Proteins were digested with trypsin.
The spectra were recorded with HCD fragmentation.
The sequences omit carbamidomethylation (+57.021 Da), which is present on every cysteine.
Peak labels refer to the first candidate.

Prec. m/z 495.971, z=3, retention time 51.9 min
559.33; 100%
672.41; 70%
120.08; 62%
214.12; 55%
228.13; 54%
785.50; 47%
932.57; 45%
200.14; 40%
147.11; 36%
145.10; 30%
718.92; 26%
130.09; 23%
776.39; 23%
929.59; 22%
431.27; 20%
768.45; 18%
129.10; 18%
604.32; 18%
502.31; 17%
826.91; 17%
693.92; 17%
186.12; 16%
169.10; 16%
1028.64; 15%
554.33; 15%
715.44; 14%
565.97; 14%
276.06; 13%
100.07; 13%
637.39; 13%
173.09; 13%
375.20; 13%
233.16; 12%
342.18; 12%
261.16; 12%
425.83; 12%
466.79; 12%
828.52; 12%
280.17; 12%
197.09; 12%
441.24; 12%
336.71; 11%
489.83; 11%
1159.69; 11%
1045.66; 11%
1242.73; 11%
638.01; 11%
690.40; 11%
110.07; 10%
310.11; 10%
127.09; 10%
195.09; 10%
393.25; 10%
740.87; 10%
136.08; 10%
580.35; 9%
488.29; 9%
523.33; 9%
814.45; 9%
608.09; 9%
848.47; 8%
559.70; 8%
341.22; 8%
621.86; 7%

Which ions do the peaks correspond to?
120.08 imm. F, 129.10 y1-H2O, 130.09 y1-NH3, 147.11 y1, 186.12 a2, 197.09 b2-NH3, 200.14 internal NL-CO, 214.12 b2, 228.13 internal NL, 233.16 internal IF-CO, 261.16 internal IF, 280.17 y6++, 336.71 y7++, 341.22 internal LNI, 342.18 internal NLN, 375.20 internal NIF, 431.27 y4, 441.24 b4, 466.79 y9++, 488.29 internal LNIF, 502.31 y5, 523.33 y10++, 554.33 b5, 559.33 y6, 580.35 y11++, 672.41 y7, 693.92 y13++, 785.50 y8, 932.57 y9, 1159.69 y11

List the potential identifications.
VNLNIFLLGAAGRK (confidence 90%)